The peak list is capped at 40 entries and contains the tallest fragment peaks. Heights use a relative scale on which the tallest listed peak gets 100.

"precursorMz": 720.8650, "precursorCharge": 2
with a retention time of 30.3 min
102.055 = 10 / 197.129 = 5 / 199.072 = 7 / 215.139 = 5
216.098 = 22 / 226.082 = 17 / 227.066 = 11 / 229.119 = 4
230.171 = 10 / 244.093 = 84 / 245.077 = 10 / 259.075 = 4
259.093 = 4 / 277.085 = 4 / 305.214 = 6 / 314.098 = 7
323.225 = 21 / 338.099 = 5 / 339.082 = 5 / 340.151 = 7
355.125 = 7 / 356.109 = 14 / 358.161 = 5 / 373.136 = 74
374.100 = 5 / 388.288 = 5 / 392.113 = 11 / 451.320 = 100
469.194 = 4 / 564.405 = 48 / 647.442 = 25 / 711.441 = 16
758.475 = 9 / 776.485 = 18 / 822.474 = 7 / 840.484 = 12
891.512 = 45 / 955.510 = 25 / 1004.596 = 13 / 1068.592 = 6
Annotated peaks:
451.320 → y1 +K[TMTpro]
564.405 → y2 +I
711.441 → y3 +M[Oxidation]
840.484 → y4 +E
955.510 → y5 +D
1068.592 → y6 +I
244.093 → b2 +NE
373.136 → b3 +E
647.442 → y3-CH4SO
776.485 → y4-CH4SO
822.474 → y4-H2O
891.512 → y5-CH4SO
1004.596 → y6-CH4SO
226.082 → b2-H2O
227.066 → b2-NH3
355.125 → b3-H2O
356.109 → b3-NH3
469.194 → b4-NH3
216.098 → a2
229.119 → ID internal
245.077 → DE internal
259.075 → EM[Oxidation]-H2O internal
259.093 → EE internal
277.085 → EM[Oxidation] internal
340.151 → EID-H2O internal
358.161 → EID internal
374.100 → DEM[Oxidation]-H2O internal
392.113 → DEM[Oxidation] internal
102.055 → Imm-E
305.214 → intact tag
Possible sequences:
* NEEIDEM[Oxidation]IK[TMTpro] (confidence 99%)
PTMs: oxidation on M7 and a TMTpro tag on K9
Chemical formula: C54[13C]7H102N12[15N]2O23S
Calculated monoisotopic mass: 1439.7139 Da
Precursor error: +1.1 ppm
Intensity explained: 89%
Bonds covered: 7 of 8
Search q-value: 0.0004
Source protein: Myosin regulatory light chain 2, ventricular/cardiac muscle isoform (Myl2, P51667)
Position in protein: 63-71
Organism: Mus musculus

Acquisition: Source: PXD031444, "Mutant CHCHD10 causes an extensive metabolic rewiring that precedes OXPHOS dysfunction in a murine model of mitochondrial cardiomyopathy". Biological source: Mus musculus. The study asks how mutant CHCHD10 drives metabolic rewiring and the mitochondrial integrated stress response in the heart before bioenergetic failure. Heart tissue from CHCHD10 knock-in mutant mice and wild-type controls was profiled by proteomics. Sample conditions: material: heart. The enzyme used for digestion was trypsin. Fragmentation: HCD; instrument: Orbitrap Fusion Lumos.